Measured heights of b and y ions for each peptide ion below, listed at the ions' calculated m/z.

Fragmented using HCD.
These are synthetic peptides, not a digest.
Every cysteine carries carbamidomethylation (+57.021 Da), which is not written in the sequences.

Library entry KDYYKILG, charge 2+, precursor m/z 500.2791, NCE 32
189.123 999 y2
244.129 314 b2
302.207 57 y3
406.221 371 b6++
407.193 171 b3
430.302 171 y4
462.763 257 b7++
570.256 400 b4
593.366 143 y5
698.351 628 b5
756.429 143 y6
811.435 599 b6
871.456 200 y7

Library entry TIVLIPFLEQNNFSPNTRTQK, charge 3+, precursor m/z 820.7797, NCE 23
215.139 130 b2
314.207 140 b3
427.292 190 b4
540.376 60 b5
844.464 10 y7
912.455 10 y15++
960.982 999 y16++
1017.524 150 y17++
1074.066 150 y18++
1123.600 230 y19++

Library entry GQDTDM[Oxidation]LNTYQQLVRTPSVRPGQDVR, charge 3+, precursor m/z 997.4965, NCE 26
175.119 62 y1
186.087 16 b2
274.187 999 y2
555.804 16 y10++
606.328 31 y11++
671.347 16 y6
1160.571 16 b20++
1209.098 16 b21++
1359.151 484 b24++

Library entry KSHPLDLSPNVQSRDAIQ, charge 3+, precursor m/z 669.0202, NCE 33
147.076 999 y1
216.134 50 b2
260.160 70 y2
339.682 60 b6++
353.193 250 b3
396.224 20 b7++
439.740 90 b8++
488.267 50 b9++
545.288 80 b10++
563.330 60 b5
564.294 80 y10++
594.822 50 b11++
602.326 40 y5
678.357 90 b6
689.358 200 y6
702.367 20 b13++
791.441 80 b7
817.416 280 y7
837.932 70 b15++
873.450 230 b16++
878.473 200 b8
916.485 200 y8
929.992 160 b17++
1030.528 60 y9
1089.569 50 b10
1127.580 70 y10

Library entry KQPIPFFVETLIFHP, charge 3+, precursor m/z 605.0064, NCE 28
116.071 260 y1
253.130 340 y2
282.679 150 b5++
400.198 240 y3
429.747 250 b7++
467.298 390 b4
479.281 120 b8++
513.282 470 y4
543.803 90 b9++
594.327 100 b10++
626.366 280 y5
711.419 849 b6
727.414 549 y6
856.456 629 y7
858.487 999 b7
955.525 260 y8
957.556 180 b8
1086.598 80 b9

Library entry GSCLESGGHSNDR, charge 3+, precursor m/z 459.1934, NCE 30
145.061 110 b2
175.119 451 y1
305.091 85 b3
314.644 256 y5++
371.665 305 y7++
404.189 73 y3
415.181 889 y8++
479.702 999 y9++
491.221 548 y4
536.244 779 y10++
616.260 268 y11++
628.280 73 y5
685.301 85 y6
742.323 231 y7
829.355 487 y8
958.397 280 y9

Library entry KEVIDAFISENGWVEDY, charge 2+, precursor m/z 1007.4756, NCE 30
182.081 859 y1
297.108 470 y2
357.213 210 b3
426.151 200 y3
470.297 330 b4
525.219 140 y4
585.324 230 b5
652.330 260 b12++
656.361 260 b6
745.370 120 b13++
794.904 100 b14++
803.430 589 b7
859.425 70 b15++
916.514 999 b8
1003.546 130 b9
1132.589 210 b10
1246.631 140 b11
1303.653 280 b12
1489.732 130 b13

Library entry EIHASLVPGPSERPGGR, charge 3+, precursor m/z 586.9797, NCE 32
175.119 20 y1
271.662 30 y5++
380.193 270 b3
386.215 60 y4
428.225 30 y8++
451.230 70 b4
456.736 30 y9++
505.262 789 y10++
538.262 30 b5
542.316 30 y5
554.797 250 y11++
611.339 180 y12++
651.346 30 b6
654.855 959 y13++
690.373 999 y14++
750.414 40 b7
758.903 180 y15++
912.465 10 y9
1009.517 90 y10

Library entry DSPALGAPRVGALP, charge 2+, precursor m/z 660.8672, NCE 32
116.071 559 y1
203.066 40 b2
229.155 80 y2
300.119 100 b3
371.156 460 b4
484.240 110 b5
541.262 30 b6
559.838 190 y12++
612.299 30 b7
709.436 410 y7
780.473 150 y8
837.494 999 y9
950.578 300 y10
1021.615 120 y11
1092.580 70 b12
1118.668 30 y12
1205.664 100 b13

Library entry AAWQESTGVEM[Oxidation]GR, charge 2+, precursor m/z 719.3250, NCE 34
143.081 147 b2
175.119 131 y1
232.140 213 y2
329.161 344 b3
379.176 229 y3
457.219 115 b4
508.218 442 y4
586.262 98 b5
607.287 164 y5
664.308 622 y6
765.356 410 y7
852.388 934 y8
981.431 999 y9
1109.489 410 y10
1295.568 33 y11